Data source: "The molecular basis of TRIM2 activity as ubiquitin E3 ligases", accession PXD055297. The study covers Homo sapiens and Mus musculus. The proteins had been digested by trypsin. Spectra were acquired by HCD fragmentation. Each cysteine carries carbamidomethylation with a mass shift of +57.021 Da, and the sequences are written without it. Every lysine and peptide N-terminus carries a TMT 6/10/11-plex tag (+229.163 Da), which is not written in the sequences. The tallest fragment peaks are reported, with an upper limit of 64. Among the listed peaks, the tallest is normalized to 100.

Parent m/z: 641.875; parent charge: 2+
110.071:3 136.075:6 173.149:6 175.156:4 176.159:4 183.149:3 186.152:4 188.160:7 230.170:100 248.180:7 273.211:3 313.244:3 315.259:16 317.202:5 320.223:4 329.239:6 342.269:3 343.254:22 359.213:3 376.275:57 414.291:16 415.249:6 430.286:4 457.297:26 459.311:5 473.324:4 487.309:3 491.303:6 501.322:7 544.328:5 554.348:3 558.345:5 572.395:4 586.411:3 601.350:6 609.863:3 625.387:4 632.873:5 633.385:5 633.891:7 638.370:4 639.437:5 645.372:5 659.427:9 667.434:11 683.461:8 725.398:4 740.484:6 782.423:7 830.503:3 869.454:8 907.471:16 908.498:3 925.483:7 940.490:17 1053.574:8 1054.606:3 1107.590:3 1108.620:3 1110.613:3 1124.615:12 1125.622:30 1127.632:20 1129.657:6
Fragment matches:
| m/z | ion |
|---|---|
| 376.275 | y(1) +K |
| 491.303 | y(2) +D |
| 638.370 | y(3) +F |
| 725.398 | y(4) +S |
| 782.423 | y(5) +G |
| 869.454 | y(6) +S |
| 940.490 | y(7) +A |
| 343.254 | b(1) +L |
| 414.291 | b(2) +A |
| 501.322 | b(3) +S |
| 558.345 | b(4) +G |
| 645.372 | b(5) +S |
| 907.471 | b(7) +FD |
| 315.259 | a(1) |
| 473.324 | a(3) |
| 632.873 | precursor-H2O++ |
| 230.170 | intact tag |
ID: LASGSFDK
Estimated probability: 99%
Also possible: n/a
Modified residues: only the fixed ones
Molecular formula: C52[13C]8H97N11[15N]2O17
Monoisotopic mass: 1281.7334 Da
Bond coverage: 7 of 7
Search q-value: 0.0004
Observed mass: 1281.735 Da
Likely interfering peptide: SLNGPPLK (2+), giving b(2) 430.286, b(3) 544.328, y(3) 586.411, b(4) 601.350, y(4) 683.461, y(5) 740.484